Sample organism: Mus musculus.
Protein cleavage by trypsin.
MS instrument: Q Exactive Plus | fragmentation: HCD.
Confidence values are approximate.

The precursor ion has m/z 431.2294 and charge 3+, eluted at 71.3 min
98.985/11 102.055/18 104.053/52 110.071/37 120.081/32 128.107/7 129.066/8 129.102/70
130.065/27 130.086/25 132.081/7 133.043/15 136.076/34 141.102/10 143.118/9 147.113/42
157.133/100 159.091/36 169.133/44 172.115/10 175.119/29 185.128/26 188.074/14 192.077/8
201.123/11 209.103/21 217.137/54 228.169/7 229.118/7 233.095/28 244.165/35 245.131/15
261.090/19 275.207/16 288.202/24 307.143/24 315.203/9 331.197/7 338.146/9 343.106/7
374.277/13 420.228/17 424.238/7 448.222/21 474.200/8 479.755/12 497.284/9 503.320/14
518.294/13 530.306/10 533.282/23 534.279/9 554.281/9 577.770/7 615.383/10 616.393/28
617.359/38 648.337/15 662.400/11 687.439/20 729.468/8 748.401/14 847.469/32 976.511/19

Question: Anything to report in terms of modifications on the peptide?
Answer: Yes, the peptide carries carbamidomethylation on C5.

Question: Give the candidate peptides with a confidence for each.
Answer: ALMEC[+57.0215]ALEVKK
Estimated confidence: 99%
Not ruled out: none

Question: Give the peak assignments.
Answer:
ion	m/z
a2	157.133
y1-H2O	129.102
immonium M	104.053
y1	147.113
y7	847.469
b2	185.128
y1-NH3	130.086
y6	687.439
y8	976.511
immonium E	102.055
y2	275.207
immonium C(cam)	133.043
y4	503.320
y3	374.277
y8-H2O²⁺	479.755
y9²⁺	554.281
EC[+57.0215]AL internal	474.200
y7²⁺	424.238

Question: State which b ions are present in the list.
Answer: b2.

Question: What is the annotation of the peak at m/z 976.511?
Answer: The ion observed at m/z 976.511 is y8. It represents the last 8 residues (ECALEVKK), charge 1+.